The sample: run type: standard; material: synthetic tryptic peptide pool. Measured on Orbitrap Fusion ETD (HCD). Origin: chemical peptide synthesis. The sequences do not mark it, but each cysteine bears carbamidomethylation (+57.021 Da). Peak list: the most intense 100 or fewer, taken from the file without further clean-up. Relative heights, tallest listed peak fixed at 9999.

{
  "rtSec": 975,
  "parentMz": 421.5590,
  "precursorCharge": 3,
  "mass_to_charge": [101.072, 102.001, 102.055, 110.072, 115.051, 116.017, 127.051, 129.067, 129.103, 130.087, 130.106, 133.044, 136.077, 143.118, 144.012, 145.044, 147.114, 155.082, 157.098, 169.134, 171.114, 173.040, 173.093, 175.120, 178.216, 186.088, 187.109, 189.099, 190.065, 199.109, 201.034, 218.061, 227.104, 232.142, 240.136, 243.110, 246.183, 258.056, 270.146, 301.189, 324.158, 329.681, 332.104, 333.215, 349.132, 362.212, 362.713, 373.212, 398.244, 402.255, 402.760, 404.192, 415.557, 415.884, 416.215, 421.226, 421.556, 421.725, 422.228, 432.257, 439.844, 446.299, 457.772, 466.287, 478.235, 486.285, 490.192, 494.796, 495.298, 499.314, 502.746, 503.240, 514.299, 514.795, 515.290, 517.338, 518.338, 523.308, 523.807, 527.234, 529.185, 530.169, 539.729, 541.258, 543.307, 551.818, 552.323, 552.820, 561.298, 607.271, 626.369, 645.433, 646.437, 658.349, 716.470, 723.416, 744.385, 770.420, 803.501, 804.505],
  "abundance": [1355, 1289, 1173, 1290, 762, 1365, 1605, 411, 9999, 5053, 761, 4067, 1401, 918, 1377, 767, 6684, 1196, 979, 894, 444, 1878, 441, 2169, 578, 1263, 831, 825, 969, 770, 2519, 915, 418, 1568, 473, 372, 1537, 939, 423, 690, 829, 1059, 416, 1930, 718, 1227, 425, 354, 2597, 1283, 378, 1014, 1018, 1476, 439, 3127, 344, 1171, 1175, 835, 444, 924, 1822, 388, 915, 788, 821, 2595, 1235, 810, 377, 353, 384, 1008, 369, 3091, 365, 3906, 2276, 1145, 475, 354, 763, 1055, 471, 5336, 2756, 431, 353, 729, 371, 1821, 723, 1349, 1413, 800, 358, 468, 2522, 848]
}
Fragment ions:
mz,ion
147.114,y1 +K
246.183,y2 +V
333.215,y3 +S
446.299,y4 +L
517.338,y5 +A
645.433,y6 +K
716.470,y7 +A
803.501,y8 +S
402.255,y8^2+
466.287,y9^2+ +Q
494.796,y10^2+ +G
523.308,y11^2+ +G
551.818,y12^2+ +G
218.061,b2 +CG
332.104,b4 +GG
129.103,y1-18
130.087,y1-17
457.772,y9-17^2+
486.285,y10-17^2+
514.299,y11-18^2+
514.795,y11-17^2+
543.307,y12-17^2+
529.185,b6-18
530.169,b6-17
133.044,a1
190.065,a2
415.557,precursor-18^3+
415.884,precursor-17^3+
421.556,precursor^3+
115.051,internal GG
186.088,internal GQ
187.109,internal SV
243.110,internal GGQ
101.072,immonium Q
130.106,y1-18 isotope
402.760,y8^2+ isotope
416.215,precursor-17^3+ isotope
495.298,y10^2+ isotope
515.290,y11-17^2+ isotope
518.338,y5 isotope
523.807,y11^2+ isotope
552.323,y12^2+ isotope
552.820,y12^2+ 2nd isotope
646.437,y6 isotope
804.505,y8 isotope
Suggested sequence: CGGGQSAKALSVK [0.99]
Theoretical neutral mass: 1261.6449 Da; Mass error: +8.1 ppm; Share of listed intensity explained: 59%; Bonds covered: 12 of 12; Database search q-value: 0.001; Order taken from the database: none